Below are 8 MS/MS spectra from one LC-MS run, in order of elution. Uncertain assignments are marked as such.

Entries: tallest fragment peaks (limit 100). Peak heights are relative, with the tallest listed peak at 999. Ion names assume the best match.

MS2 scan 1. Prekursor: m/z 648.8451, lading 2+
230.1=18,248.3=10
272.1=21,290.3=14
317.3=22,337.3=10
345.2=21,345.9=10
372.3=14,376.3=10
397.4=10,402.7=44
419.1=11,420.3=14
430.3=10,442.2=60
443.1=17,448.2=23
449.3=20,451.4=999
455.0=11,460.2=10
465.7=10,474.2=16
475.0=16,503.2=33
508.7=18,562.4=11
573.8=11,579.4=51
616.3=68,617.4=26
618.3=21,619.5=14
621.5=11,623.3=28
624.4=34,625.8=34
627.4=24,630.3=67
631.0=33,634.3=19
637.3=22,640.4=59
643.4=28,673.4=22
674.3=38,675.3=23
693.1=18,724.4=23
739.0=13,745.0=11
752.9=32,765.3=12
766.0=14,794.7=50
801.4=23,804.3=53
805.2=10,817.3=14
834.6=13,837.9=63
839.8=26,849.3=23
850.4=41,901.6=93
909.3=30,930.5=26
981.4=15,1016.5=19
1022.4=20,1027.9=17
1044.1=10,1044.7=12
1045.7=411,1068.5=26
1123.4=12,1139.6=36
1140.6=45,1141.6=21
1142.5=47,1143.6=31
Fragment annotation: 623.3 -> y5, 849.3 -> y7, 317.3 -> b1, 448.2 -> b2, 674.3 -> b4, 442.2 -> y4-H2O, 443.1 -> y4-H2O 13C
Best hit: (tmt)-SMPEYALTR
Confidence: 55%
Runners-up: -

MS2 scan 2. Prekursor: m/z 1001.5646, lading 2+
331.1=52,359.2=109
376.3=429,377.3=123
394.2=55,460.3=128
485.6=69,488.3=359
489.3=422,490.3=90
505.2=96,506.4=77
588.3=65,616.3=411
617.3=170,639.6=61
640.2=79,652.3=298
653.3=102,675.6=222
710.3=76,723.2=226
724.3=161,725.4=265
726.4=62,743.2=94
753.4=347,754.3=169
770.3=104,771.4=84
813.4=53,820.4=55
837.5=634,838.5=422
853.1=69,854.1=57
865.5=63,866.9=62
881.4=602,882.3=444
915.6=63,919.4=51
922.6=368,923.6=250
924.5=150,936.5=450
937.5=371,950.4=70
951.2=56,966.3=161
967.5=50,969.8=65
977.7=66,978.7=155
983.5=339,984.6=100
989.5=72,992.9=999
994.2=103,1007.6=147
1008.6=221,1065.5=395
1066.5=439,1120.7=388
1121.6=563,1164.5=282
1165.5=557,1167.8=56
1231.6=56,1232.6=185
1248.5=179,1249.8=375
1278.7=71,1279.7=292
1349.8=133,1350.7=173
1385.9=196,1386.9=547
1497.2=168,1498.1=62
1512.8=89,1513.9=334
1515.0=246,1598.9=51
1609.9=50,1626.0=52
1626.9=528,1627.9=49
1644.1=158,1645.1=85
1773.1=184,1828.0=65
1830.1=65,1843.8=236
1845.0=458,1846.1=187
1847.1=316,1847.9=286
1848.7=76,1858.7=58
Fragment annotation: 376.3 -> y1, 489.3 -> y2, 652.3 -> y3, 837.5 -> y5, 936.5 -> y6, 1007.6 -> y7, 1120.7 -> y8, 1385.9 -> y10, 1513.9 -> y11, 359.2 -> b1, 488.3 -> b2, 616.3 -> b3, 753.4 -> b4, 881.4 -> b5, 1065.5 -> b7, 1164.5 -> b8, 1278.7 -> b9, 1349.8 -> b10, 675.6 -> b10²⁺, 1512.8 -> b11, 989.5 -> y7-H2O, 331.1 -> a1, 460.3 -> a2, 588.3 -> a3, 725.4 -> a4, 377.3 -> y1 13C, 490.3 -> y2 13C, 617.3 -> b3 13C, 653.3 -> y3 13C, 754.3 -> b4 13C, 838.5 -> y5 13C, 1515.0 -> y11 13C
Best hit: (tmt)-EEQHQLAVNAYLK(tmt) as its M+1 isotope
Confidence: 99%
Runners-up: -
Modified residues: a TMT 6/10/11-plex tag on the N-terminus and a TMT 6/10/11-plex tag on K13
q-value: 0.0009
Order taken from the database: none

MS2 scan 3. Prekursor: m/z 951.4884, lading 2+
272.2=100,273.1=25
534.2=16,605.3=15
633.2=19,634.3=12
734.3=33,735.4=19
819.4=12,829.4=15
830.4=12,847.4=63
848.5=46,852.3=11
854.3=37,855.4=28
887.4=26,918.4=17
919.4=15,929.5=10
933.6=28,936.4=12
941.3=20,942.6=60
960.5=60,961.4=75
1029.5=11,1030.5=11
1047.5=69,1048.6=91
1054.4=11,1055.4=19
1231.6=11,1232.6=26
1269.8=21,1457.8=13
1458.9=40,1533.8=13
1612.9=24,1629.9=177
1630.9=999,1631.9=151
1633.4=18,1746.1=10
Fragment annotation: 272.2 -> y2, 854.3 -> y8, 941.3 -> y9, 534.2 -> b3, 633.2 -> b4, 734.3 -> b5, 847.4 -> b6, 960.5 -> b7, 1047.5 -> b8, 1629.9 -> b14, 829.4 -> b6-H2O, 1029.5 -> b8-H2O, 735.4 -> b5 13C
Best hit: (tmt)-GSC(cam)VTLLSPSPEGDPR as its M+1 isotope
Confidence: 99%
Runners-up: -
Modified residues: a TMT 6/10/11-plex tag on the N-terminus and carbamidomethylation on C3
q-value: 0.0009
Order taken from the database: G1-C3, P9-D14, P15-R16

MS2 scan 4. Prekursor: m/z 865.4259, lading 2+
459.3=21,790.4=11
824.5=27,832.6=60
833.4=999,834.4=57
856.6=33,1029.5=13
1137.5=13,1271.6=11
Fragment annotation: 459.3 -> y4, 1029.5 -> b6, 1271.6 -> b8, 856.6 -> prec-H2O²⁺
Best hit: (tmt)-SM(ox)EYC(cam)IIEVNAR
Confidence: 90%
Runners-up: -
Modified residues: a TMT 6/10/11-plex tag on the N-terminus, oxidation on M2 and carbamidomethylation on C5
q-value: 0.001
Cleavage: one end was not made by the enzyme
Order taken from the database: S1-I6, I7-E8, V9-R12

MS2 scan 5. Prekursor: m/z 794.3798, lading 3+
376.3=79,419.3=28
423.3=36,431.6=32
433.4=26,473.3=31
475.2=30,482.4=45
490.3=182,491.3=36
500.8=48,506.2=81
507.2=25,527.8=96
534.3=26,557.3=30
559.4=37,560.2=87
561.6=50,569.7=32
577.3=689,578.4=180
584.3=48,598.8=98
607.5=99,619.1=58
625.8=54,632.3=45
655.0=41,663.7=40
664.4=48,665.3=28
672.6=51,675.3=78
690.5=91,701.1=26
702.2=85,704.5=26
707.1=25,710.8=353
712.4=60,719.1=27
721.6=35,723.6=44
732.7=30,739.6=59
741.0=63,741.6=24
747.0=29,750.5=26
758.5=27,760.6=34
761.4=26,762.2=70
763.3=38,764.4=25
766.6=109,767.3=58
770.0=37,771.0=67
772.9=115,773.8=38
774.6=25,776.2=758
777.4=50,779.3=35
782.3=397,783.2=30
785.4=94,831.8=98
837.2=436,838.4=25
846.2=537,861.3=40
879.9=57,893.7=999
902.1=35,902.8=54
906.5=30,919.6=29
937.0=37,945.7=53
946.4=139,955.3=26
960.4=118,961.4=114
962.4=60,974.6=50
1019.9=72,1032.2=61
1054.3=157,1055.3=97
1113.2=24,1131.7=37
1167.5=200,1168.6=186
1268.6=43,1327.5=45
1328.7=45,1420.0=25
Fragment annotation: 376.3 -> y1, 490.3 -> y2, 577.3 -> y3, 690.5 -> y4, 906.5 -> y6, 607.5 -> y8²⁺, 632.3 -> b4, 955.3 -> b6, 1054.3 -> b7, 1167.5 -> b8, 584.3 -> b8²⁺, 1327.5 -> b9, 846.2 -> b12²⁺, 946.4 -> b14²⁺, 473.3 -> y2-NH3, 560.2 -> y3-NH3, 837.2 -> b12-H2O²⁺, 893.7 -> b13-H2O²⁺, 491.3 -> y2 13C, 578.4 -> y3 13C, 1055.3 -> b7 13C, 1168.6 -> b8 13C, 1328.7 -> b9 13C
Best hit: (tmt)-GTEDYC(cam)VIC(cam)M(ox)DTISNK(tmt) as its M+1 isotope
Confidence: 99%
Runners-up: -
Modified residues: a TMT 6/10/11-plex tag on the N-terminus, carbamidomethylation on C6, carbamidomethylation on C9, oxidation on M10 and a TMT 6/10/11-plex tag on K16
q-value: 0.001
Order taken from the database: G1-D4, Y5-C6, D11-T12

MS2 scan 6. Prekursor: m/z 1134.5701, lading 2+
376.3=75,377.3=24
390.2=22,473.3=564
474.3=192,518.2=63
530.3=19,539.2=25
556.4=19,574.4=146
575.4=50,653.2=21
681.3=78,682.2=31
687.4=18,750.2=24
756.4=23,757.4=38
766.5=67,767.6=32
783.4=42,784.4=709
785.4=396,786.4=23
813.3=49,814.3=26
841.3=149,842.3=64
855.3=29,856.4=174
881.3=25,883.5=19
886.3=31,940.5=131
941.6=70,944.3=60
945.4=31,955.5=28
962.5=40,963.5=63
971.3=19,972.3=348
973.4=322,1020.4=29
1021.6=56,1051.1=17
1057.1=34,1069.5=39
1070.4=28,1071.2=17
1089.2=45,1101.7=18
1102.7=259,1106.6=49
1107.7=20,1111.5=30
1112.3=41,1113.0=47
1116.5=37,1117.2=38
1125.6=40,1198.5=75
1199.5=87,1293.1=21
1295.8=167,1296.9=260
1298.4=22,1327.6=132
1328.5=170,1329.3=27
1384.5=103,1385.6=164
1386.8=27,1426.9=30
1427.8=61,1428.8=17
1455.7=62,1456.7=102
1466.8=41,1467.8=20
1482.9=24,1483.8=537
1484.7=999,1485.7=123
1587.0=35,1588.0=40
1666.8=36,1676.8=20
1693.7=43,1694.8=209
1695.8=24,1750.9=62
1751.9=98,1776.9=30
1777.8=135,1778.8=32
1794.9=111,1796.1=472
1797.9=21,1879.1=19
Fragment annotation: 376.3 -> y1, 473.3 -> y2, 574.4 -> y3, 687.4 -> y4, 784.4 -> y5, 883.5 -> y6, 940.5 -> y7, 1295.8 -> y10, 1426.9 -> y11, 1587.0 -> y12, 390.2 -> b1, 518.2 -> b2, 681.3 -> b3, 841.3 -> b4, 972.3 -> b5, 1198.5 -> b7, 1327.6 -> b8, 1384.5 -> b9, 1483.8 -> b10, 1693.7 -> b12, 1794.9 -> b13, 766.5 -> y5-H2O, 955.5 -> b5-NH3, 1676.8 -> b12-NH3, 1776.9 -> b13-H2O, 1777.8 -> b13-NH3, 653.2 -> a3, 813.3 -> a4, 944.3 -> a5, 377.3 -> y1 13C, 474.3 -> y2 13C, 575.4 -> y3 13C, 682.2 -> b3 13C, 785.4 -> y5 13C, 842.3 -> b4 13C, 941.6 -> y7 13C, 1588.0 -> y12 13C, 1778.8 -> b13-NH3 13C
Best hit: (tmt)-C(cam)QYC(cam)MPEEGVPLTPK(tmt) as its M+1 isotope
Confidence: 99%
Runners-up: -
Modified residues: a TMT 6/10/11-plex tag on the N-terminus, carbamidomethylation on C1, carbamidomethylation on C4 and a TMT 6/10/11-plex tag on K15
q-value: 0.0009
Order taken from the database: P6-E7

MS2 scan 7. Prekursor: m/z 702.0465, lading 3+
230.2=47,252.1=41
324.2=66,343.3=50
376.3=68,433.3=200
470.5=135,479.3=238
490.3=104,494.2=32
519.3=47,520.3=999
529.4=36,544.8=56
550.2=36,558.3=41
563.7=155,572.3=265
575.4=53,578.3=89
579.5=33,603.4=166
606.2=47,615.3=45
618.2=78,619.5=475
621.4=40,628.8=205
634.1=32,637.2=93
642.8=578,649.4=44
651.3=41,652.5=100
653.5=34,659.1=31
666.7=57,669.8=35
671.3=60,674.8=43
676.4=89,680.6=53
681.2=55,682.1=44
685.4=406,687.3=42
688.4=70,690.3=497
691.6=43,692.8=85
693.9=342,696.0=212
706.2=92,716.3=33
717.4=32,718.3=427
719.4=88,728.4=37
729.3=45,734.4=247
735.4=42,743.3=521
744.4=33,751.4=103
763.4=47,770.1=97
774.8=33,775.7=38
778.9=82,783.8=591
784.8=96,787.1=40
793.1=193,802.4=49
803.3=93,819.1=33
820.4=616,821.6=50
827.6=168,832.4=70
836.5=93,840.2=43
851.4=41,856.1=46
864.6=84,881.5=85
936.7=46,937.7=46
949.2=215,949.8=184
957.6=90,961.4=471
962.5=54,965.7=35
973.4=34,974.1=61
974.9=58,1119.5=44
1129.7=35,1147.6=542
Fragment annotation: 376.3 -> y1, 433.3 -> y2, 520.3 -> y3, 619.5 -> y4, 820.4 -> y6, 957.6 -> y7, 479.3 -> y7²⁺, 572.3 -> y8²⁺, 637.2 -> y9²⁺, 693.9 -> y10²⁺, 751.4 -> y11²⁺, 881.5 -> y13²⁺, 343.3 -> b1, 490.3 -> b2, 603.4 -> b3, 718.3 -> b4, 961.4 -> b6, 1147.6 -> b7, 642.8 -> b8²⁺, 743.3 -> b10²⁺, 793.1 -> b11²⁺, 836.5 -> b12²⁺, 688.4 -> y5-H2O, 734.4 -> b10-H2O²⁺, 827.6 -> b12-H2O²⁺, 575.4 -> a3, 719.4 -> b4 13C, 962.5 -> b6 13C
Best hit: (tmt)-IFIN(deam)NEWHNSVSGK(tmt)
Confidence: 85%
Runners-up: (tmt)-IFINN(deam)EWHNSVSGK(tmt), probability 10%
Localization is not certain.
Modified residues: a TMT 6/10/11-plex tag on the N-terminus, deamidation on N4 and a TMT 6/10/11-plex tag on K14
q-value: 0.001
Order taken from the database: N9-S10

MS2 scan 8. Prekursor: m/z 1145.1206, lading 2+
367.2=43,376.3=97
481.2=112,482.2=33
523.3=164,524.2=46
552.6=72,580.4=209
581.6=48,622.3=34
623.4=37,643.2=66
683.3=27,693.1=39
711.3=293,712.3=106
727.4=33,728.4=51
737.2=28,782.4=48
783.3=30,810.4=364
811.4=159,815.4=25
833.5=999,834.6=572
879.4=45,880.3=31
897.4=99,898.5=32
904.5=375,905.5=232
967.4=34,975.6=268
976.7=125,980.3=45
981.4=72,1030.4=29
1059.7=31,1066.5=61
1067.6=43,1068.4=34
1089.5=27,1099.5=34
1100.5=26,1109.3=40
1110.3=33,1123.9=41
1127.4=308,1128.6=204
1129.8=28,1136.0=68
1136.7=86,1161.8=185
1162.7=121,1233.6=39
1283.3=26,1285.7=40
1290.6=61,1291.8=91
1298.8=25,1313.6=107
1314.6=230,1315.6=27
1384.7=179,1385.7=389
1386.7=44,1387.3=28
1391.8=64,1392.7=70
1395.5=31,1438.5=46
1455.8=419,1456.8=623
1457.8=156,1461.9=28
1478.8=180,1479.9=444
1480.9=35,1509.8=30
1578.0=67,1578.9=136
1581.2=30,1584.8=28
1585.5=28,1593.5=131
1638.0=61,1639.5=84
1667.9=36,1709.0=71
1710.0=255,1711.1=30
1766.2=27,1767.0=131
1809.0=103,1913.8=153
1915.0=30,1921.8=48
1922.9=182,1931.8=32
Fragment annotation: 376.3 -> y1, 523.3 -> y2, 622.3 -> y3, 833.5 -> y5, 904.5 -> y6, 975.6 -> y7, 1161.8 -> y8, 1290.6 -> y9, 1391.8 -> y10, 1478.8 -> y11, 1578.0 -> y12, 1709.0 -> y13, 367.2 -> b1, 481.2 -> b2, 580.4 -> b3, 711.3 -> b4, 810.4 -> b5, 897.4 -> b6, 1127.4 -> b8, 1313.6 -> b9, 1384.7 -> b10, 1455.8 -> b11, 879.4 -> b6-H2O, 981.4 -> b7-NH3, 683.3 -> a4, 782.4 -> a5, 1099.5 -> a8, 1285.7 -> a9, 482.2 -> b2 13C, 524.2 -> y2 13C, 712.3 -> b4 13C, 811.4 -> b5 13C, 834.6 -> y5 13C, 898.5 -> b6 13C, 905.5 -> y6 13C, 976.7 -> y7 13C, 1128.6 -> b8 13C, 1162.7 -> y8 13C
Best hit: (tmt)-HNVMVSTEWAAPNVFK(tmt) as its M+1 isotope
Confidence: 80%
Runners-up: (tmt)-HNVMVSTEWAAPN(deam)VFK(tmt), probability 15%
The 1 Da shift has two readings: isotope or deamidation.

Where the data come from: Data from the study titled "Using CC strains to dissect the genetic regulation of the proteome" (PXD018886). Biological source: Mus musculus. Conditions of this sample: material: liver; strain: Collaborative Cross inbred strains (mixed); mixed: 10 Collaborative Cross mice of both sexes plus pooled reference channel. Proteolysis: trypsin. Spectra from Orbitrap Fusion Lumos, fragmentation method CID. Expect fragment mass errors of up to 0.5 m/z.